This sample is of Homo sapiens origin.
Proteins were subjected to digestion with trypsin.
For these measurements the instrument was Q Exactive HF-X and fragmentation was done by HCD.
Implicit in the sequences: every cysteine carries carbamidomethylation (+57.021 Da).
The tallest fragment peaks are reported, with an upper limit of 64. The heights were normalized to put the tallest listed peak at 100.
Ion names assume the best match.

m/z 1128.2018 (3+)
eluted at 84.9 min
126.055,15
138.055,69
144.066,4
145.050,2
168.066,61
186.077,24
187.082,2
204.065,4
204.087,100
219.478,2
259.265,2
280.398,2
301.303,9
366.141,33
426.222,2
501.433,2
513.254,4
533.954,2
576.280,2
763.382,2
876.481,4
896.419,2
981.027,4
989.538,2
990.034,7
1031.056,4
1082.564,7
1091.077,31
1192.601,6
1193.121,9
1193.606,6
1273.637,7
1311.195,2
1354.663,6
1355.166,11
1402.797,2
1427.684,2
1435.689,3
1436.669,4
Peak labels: [(426.222, "y3 +HNR"), (513.254, "y4 +S"), (876.481, "y7 +LHL"), (1402.797, "y12"), (576.280, "b5"), (138.055, "HexNAc fragment oxonium"), (144.066, "HexNAc fragment oxonium"), (168.066, "HexNAc-2H2O oxonium"), (186.077, "HexNAc-H2O oxonium"), (204.087, "HexNAc oxonium"), (366.141, "HexHexNAc oxonium"), (989.538, "Y0++"), (1091.077, "Y1++"), (1273.637, "Y3++"), (1354.663, "Y4++"), (1435.689, "Y5++"), (187.082, "HexNAc-H2O oxonium M+1"), (1355.166, "Y4++ M+1")]
Candidate peptides:
1. NSFNISNLLVLHLSHNR plus an N-glycan near 1404 Da; its composition is open, taking the precursor as the M+1 isotope peak [highly likely]
Measured neutral mass: 3381.584 Da